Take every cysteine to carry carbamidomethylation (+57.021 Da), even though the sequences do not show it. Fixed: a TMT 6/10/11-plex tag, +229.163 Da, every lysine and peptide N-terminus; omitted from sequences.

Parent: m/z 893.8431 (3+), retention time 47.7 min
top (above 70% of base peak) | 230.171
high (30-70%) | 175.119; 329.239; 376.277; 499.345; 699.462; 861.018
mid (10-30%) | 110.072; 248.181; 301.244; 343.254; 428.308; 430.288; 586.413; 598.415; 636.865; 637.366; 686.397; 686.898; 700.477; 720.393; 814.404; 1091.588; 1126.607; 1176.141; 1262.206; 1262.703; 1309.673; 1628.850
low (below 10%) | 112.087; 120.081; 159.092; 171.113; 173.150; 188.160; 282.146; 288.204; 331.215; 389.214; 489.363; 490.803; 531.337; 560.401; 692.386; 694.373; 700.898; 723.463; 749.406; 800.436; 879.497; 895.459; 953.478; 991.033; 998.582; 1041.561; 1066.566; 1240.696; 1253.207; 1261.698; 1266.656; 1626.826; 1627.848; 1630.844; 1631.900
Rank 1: VVAVTPTTLELGWLRPQAEVDR
Certainty: fairly confident, 90%
Mods: only the fixed ones; Formula: C118[13C]4H200N31[15N]O35; Explained intensity: 50%; Bonds covered: 9 of 21; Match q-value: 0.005; Protein: Tenascin-X (TNXB, P22105); Location: 848-869; Taxon: Homo sapiens; Precursor neutral mass: 2678.507 Da
Fragment matches:
230.171,intact tag
175.119,y1
329.239,b1
699.462,b5
499.345,b3
301.244,a1
598.415,b4
428.308,b2
814.404,y7
1176.141,y21++
720.393,y12++
1309.673,y11-NH3
1126.607,y20++
389.214,y3
991.033,y17++
1253.207,b21++
1041.561,y18++
159.092,imm(W)
112.087,imm(R-NH3)
953.478,y8-NH3
1066.566,y9-NH3

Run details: Sampled organism(s): Homo sapiens. Synovial tissue lysed in SDT buffer (SDS, Tris, DTT), trypsin digestion, TMT labelling, high pH reversed-phase fractionation into fractions, LC-MS/MS on Q Exactive. The sample: run type: fraction series; material: synovial tissue; mixed groups: rheumatoid arthritis pools and osteoarthritis pools; extract: high pH reversed-phase peptide fraction. Protein digestion was performed with trypsin. Data were collected with HCD fragmentation on Q Exactive.